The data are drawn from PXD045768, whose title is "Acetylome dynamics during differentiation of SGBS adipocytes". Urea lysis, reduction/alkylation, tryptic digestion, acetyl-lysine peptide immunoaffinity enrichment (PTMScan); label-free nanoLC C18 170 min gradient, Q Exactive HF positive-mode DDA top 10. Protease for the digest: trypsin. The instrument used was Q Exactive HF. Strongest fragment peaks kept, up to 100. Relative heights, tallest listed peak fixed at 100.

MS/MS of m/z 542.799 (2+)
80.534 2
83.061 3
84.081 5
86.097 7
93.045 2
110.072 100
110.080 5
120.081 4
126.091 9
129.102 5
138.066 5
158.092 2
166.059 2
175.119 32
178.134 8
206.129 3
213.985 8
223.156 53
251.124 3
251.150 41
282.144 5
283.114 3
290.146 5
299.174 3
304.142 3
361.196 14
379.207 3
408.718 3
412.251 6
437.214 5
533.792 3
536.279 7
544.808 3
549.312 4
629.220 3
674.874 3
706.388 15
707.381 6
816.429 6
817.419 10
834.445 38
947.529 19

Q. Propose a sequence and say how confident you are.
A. HLQK[+42.0106]VFDR (confident, 99%)

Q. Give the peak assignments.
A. imm(L/I) 86.097, imm(H) 110.072, imm(F) 120.081, imm(K(ac)-NH3) 126.091, y1-NH3 158.092, y1 175.119, a2 223.156, b2 251.150, y2 290.146, b3-H2O 361.196, b3 379.207, y6-H2O++ 408.718, y3 437.214, precursor-H2O++ 533.792, y4 536.279, b4 549.312, y5 706.388, y6-H2O 816.429, y6-NH3 817.419, y6 834.445, y7 947.529

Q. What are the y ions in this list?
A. y1, y2, y3, y4, y5, y6 and y7.

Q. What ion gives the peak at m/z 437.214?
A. The identity of the m/z 437.214 peak is y3: the last 3 residues (FDR), charge 1+.

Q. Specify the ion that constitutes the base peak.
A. The peak at m/z 110.072 belongs to imm(H), i.e. the immonium ion of histidine.

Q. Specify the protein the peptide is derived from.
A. Annexin A2 (ANXA2, P07355), residues 224 to 231; it is shared, with other genes numbering 1.